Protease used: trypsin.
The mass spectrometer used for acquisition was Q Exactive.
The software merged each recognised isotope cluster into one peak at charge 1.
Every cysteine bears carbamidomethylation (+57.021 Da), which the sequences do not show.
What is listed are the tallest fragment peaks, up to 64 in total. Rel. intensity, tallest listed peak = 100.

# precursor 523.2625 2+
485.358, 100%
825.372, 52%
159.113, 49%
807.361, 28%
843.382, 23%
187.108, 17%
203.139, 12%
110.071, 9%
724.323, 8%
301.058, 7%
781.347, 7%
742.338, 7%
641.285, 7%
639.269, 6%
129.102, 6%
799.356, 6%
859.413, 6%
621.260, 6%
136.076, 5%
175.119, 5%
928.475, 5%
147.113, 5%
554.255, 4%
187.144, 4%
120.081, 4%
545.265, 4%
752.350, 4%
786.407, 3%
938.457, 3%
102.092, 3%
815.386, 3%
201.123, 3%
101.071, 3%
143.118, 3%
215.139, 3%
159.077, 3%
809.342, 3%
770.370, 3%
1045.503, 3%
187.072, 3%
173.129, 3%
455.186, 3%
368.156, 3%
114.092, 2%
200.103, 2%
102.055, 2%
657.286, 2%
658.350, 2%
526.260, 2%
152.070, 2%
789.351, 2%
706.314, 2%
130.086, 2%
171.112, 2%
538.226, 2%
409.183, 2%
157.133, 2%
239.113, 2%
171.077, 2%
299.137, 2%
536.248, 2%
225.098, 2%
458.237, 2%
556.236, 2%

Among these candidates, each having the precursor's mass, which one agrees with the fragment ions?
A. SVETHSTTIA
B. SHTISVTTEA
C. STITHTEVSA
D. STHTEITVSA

SVETHSTTIA, option A. The matched b and y ions number 7 for A, 2 for B, 1 for C and 2 for D.

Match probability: 0.99
Fragment annotation:
* 203.139 = y2
* 859.413 = y8
* 187.108 = b2
* 554.255 = b5
* 641.285 = b6
* 742.338 = b7
* 843.382 = b8
* 536.248 = b5-H2O
* 724.323 = b7-H2O
* 825.372 = b8-H2O
* 938.457 = b9-H2O
* 159.113 = a2
* 526.260 = a5
* 815.386 = a8
* 187.144 = TI-CO internal
* 215.139 = TI internal
* 225.098 = HS internal
* 239.113 = TH internal
* 368.156 = ETH internal
* 455.186 = ETHS internal
* 102.055 = imm E
* 110.071 = imm H